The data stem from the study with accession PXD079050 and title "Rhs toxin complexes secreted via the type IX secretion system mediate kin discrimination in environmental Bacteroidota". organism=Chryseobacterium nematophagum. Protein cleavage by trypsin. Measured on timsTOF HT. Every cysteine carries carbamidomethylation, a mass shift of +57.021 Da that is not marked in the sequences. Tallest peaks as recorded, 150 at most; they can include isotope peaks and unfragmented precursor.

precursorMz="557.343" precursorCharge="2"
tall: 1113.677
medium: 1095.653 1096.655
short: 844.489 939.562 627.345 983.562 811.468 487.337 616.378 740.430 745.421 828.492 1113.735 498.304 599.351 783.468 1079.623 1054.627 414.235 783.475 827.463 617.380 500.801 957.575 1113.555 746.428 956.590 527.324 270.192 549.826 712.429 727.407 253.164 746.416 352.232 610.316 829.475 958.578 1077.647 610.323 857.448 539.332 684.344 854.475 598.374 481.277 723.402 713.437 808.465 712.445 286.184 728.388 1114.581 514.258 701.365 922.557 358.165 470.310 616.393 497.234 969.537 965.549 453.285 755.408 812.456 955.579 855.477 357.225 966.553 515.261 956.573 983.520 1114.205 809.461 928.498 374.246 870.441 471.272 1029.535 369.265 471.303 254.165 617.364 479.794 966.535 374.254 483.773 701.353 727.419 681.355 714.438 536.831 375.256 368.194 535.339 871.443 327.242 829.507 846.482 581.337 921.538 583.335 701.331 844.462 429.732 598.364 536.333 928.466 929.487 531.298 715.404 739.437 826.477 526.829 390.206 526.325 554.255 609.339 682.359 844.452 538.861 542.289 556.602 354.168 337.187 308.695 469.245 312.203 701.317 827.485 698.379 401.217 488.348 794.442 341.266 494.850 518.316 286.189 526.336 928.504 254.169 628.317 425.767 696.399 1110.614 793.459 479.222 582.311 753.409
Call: IRVEEIAKR
Assignment confidence: confident, 99%
Mods: none
Calculated mass: 1112.6666 Da
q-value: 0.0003
Precursor neutral mass: 1112.671 Da
Residues the ladder does not order: none
Fragment assignments: 374.254 y3 | 487.337 y4 | 616.378 y5 | 308.695 y5++ | 745.421 y6 | 844.489 y7 | 500.801 y8++ | 270.192 b2 | 369.265 b3 | 498.304 b4 | 627.345 b5 | 740.430 b6 | 811.468 b7 | 939.562 b8 | 286.189 y2-NH3 | 357.225 y3-NH3 | 470.310 y4-NH3 | 598.364 y5-H2O | 599.351 y5-NH3 | 727.407 y6-H2O | 728.388 y6-NH3 | 826.477 y7-H2O | 827.463 y7-NH3 | 414.235 y7-NH3++ | 983.562 y8-NH3 | 253.164 b2-NH3 | 352.232 b3-NH3 | 481.277 b4-NH3 | 609.339 b5-H2O | 610.323 b5-NH3 | 723.402 b6-NH3 | 793.459 b7-H2O | 794.442 b7-NH3 | 341.266 a3 | 783.475 a7 | 1113.677 p | 254.165 b2-NH3 isotope | 254.169 b2-NH3 isotope | 617.380 y5 isotope | 746.428 y6 isotope | 827.485 y7-H2O isotope